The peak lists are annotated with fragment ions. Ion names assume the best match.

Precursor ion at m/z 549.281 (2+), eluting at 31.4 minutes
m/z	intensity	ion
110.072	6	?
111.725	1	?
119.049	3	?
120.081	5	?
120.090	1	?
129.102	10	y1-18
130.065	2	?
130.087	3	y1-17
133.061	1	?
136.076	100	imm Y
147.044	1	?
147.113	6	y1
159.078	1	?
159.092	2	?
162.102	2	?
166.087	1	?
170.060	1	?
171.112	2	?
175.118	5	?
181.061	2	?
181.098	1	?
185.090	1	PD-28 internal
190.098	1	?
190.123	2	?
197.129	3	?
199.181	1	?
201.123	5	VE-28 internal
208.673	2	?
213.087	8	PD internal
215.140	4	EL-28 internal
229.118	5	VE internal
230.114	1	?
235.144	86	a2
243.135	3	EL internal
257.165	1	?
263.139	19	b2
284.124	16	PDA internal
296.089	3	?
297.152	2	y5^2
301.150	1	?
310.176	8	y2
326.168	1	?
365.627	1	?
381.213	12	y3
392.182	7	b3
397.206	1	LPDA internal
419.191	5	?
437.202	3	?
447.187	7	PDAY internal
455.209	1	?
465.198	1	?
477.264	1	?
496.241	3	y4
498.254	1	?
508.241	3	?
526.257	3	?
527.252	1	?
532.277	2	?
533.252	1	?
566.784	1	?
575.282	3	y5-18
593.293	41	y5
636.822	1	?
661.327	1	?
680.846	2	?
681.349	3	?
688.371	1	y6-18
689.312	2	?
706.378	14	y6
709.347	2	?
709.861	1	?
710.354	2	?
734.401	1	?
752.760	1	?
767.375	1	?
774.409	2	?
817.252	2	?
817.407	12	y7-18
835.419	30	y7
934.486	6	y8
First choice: YVELPDAYK 99%
Elemental formula: C52H76N10O16
Matched intensity: 81%
Backbone bonds with an ion: 8 of 8
Precursor neutral mass: 1096.547 Da
Residues the ladder does not order: none

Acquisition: Proteolysis was carried out with trypsin. The mass spectrometer used was Q Exactive, with HCD as the fragmentation method.